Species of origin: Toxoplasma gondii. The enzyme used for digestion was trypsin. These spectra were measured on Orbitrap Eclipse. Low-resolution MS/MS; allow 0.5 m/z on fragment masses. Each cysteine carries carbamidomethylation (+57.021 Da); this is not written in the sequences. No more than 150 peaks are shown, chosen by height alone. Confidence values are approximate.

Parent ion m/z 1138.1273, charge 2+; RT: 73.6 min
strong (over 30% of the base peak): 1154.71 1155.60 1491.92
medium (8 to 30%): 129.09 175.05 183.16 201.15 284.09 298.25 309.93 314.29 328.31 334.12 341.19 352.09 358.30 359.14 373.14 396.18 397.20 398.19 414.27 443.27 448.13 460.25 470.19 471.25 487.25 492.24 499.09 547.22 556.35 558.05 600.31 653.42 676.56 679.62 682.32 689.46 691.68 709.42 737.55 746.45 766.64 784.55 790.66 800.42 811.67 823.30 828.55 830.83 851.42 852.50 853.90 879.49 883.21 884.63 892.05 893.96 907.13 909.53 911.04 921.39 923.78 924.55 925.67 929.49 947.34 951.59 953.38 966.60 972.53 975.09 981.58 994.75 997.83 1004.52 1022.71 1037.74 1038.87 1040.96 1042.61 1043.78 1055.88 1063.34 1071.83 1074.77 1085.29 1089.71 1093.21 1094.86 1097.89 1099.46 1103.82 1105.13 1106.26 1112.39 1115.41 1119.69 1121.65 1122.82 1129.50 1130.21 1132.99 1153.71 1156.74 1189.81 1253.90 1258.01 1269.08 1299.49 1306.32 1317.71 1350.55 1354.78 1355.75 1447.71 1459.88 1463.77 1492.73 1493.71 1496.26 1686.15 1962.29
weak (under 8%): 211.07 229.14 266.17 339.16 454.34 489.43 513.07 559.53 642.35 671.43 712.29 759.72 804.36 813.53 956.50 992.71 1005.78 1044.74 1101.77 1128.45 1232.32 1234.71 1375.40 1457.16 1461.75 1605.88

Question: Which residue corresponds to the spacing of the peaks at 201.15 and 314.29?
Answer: The gap comes to 113.14. The residue that fits is leucine or isoleucine (L/I), residue mass 113.08.

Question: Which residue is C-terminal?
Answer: Arginine, R.

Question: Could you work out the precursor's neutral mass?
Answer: The value is 2274.240 Da, the product of (m/z − 1.00728) and 2.

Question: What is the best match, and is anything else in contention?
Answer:
* TVIPIFIHTVPQPSTSSPPTR (confidence 0.99)

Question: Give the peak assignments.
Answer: 175.05: y1; 373.14: y3; 470.19: y4; 929.49: y9; 1154.71: y11; 1253.90: y12; 1354.78: y13; 1491.92: y14; 746.45: y14(2+); 1962.29: y18; 981.58: y18(2+); 201.15: b2; 314.29: b3; 671.43: b6; 784.55: b7; 1022.71: b9; 1121.65: b10; 183.16: b2-H2O; 653.42: b6-H2O; 766.64: b7-H2O; 1004.52: b9-H2O; 1103.82: b10-H2O; 994.75: a9; 1129.50: precursor-H2O(2+); 1155.60: y11 M+1; 1355.75: y13 M+1; 1492.73: y14 M+1

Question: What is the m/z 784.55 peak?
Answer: m/z 784.55 is b7: the first 7 residues (TVIPIFI), charge 1+.